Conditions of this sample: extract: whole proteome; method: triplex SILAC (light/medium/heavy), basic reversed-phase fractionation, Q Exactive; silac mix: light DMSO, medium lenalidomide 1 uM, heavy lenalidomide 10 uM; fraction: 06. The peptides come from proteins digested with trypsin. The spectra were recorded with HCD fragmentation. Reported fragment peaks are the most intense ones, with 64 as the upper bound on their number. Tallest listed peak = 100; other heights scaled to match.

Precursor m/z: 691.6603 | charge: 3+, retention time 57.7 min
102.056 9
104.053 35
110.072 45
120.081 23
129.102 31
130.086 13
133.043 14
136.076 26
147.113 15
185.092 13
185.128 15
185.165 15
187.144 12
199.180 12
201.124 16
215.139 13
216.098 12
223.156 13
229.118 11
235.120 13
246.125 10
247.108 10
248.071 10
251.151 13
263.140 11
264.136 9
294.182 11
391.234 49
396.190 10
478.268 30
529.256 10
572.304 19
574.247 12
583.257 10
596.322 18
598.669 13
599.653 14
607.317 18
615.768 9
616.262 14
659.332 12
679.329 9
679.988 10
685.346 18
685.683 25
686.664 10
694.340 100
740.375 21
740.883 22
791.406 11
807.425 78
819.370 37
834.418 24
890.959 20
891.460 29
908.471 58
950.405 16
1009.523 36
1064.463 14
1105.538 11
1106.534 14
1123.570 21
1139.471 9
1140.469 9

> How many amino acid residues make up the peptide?
Its length is 19 residues.

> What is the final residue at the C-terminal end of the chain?
Lysine, written K.

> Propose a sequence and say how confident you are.
TN(+0.98)GKGISC(+57.02)MNTTLSESPFK
Confidence in the match: confident, 99%

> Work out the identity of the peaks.
694.340  y6
807.425  y7
908.471  y8
391.234  y3
819.370  b8
1009.523  y9
104.053  immonium M
129.102  y1-H2O
478.268  y4
891.460  y8-NH3
120.081  immonium F
1123.570  y10
572.304  b6
607.317  y5
950.405  b9
201.124  internal IS
147.113  y1
1106.534  y10-NH3
1064.463  b10
133.043  immonium C(cam)
215.139  internal TL
185.092  internal SP
130.086  y1-NH3
187.144  internal TL-CO
216.098  internal NT
659.332  b7
574.247  b11-H2O++
294.182  y2
1105.538  y10-H2O
248.071  internal SC(+57.02)
583.257  b11++
102.056  immonium E

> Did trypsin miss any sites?
The number of missed sites is 1: after K4.

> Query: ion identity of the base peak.
m/z: 694.340 | Ion: y6 | Description: the last 6 residues (SESPFK), charge 1+

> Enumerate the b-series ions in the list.
b6, b7, b8, b9, b10 and b11.

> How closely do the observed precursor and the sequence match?
The m/z should be 691.6591 in theory, so the error is +1.7 ppm.